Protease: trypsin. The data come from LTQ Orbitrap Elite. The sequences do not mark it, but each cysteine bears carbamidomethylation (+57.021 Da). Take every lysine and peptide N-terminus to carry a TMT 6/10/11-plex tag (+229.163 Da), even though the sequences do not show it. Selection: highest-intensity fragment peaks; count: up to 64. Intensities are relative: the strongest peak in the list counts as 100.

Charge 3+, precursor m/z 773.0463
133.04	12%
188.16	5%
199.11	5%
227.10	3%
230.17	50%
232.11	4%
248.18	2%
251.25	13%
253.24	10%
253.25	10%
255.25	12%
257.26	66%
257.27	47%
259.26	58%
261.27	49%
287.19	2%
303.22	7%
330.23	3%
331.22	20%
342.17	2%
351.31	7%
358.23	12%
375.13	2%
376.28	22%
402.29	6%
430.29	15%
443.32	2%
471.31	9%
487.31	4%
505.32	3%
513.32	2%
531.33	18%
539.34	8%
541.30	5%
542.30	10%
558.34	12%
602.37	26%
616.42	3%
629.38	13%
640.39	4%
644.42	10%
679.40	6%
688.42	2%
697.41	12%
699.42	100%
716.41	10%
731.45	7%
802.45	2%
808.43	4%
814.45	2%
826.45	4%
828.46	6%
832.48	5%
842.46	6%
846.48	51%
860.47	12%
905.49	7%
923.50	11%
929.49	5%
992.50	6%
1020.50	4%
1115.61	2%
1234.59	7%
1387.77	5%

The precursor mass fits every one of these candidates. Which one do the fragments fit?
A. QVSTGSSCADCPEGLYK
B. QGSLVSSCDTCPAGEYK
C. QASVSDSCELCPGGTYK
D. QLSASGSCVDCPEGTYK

D, QLSASGSCVDCPEGTYK.

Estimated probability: 0.99
Fragment ions: imm. C(cam) at 133.04; intact tag at 230.17; a1 at 330.23; b1 at 358.23; y1 at 376.28; a2 at 443.32; b2 at 471.31; y2 at 539.34; b3 at 558.34; b4 at 629.38; y3 at 640.39; y4-18 at 679.40; a5 at 688.42; y4 at 697.41; b5 at 716.41; y5-18 at 808.43; y5 at 826.45; a7 at 832.48; b7-18 at 842.46; b7 at 860.47; y6-18 at 905.49; y6 at 923.50; a8 at 992.50; b8 at 1020.50; b10 at 1234.59